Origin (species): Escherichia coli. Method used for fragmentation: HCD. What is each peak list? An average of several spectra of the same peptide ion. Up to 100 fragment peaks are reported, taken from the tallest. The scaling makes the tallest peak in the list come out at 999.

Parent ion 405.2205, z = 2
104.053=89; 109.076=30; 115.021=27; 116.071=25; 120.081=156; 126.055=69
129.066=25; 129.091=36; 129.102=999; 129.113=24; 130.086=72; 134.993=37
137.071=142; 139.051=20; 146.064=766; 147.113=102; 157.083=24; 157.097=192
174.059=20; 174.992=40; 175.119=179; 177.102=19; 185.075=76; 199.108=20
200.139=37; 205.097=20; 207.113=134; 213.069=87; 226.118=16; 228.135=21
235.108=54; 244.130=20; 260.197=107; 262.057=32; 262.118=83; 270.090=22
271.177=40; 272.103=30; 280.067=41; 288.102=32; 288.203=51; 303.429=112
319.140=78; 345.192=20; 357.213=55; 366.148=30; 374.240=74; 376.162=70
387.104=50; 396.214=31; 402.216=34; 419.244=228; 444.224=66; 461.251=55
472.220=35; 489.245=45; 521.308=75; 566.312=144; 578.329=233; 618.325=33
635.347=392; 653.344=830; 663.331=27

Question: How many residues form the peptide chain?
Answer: 7 residues in total.

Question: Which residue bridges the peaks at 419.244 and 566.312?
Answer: The two peaks differ by 147.068; this matches phenylalanine (F), residue mass 147.068.

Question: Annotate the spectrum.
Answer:
mz,ion
104.053,immonium M
120.081,immonium F
129.102,a2
129.113,immonium R
157.097,b2
175.119,y1
207.113,int(SF-CO)
226.118,b3-H2O
235.108,int(SF)
244.130,b3
271.177,y2-NH3
288.203,y2
366.148,int(SFM)
396.214,precursor-H2O^2
402.216,y3-NH3
419.244,y3
566.312,y4
653.344,y5

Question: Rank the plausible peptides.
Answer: GVSFMLR
Posterior probability: 99%

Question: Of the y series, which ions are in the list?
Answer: y1, y2, y3, y4 and y5.

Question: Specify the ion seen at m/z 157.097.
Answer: At m/z 157.097 the ion is b2, which denotes the first 2 residues (GV), charge 1+.